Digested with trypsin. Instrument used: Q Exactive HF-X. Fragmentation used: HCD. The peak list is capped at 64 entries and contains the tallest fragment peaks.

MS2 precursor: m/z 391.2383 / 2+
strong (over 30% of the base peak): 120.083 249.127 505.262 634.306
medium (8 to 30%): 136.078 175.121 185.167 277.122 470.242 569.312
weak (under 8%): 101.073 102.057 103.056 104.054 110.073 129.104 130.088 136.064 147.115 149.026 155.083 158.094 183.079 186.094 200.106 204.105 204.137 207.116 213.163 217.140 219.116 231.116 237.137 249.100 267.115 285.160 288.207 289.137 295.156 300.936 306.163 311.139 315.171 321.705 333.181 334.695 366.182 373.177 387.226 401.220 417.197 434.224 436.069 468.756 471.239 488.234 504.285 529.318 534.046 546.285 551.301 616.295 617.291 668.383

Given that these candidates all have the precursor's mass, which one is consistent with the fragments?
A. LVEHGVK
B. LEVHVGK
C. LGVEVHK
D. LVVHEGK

LVVHEGK, candidate D. Looking at matched b and y ions, we get 6 for A, 4 for B, 3 for C and 9 for D.

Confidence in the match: very high
Peak labels: a2 = 185.167; y5 = 569.312; y4 = 470.242; y1-H2O = 129.104; b2 = 213.163; y6 = 668.383; y3 = 333.181; imm. E = 102.057; y5^2+ = 285.160; y3-H2O = 315.171; y1 = 147.115; imm. H = 110.073; y2 = 204.137; y6^2+ = 334.695; y1-NH3 = 130.088; y5-H2O = 551.301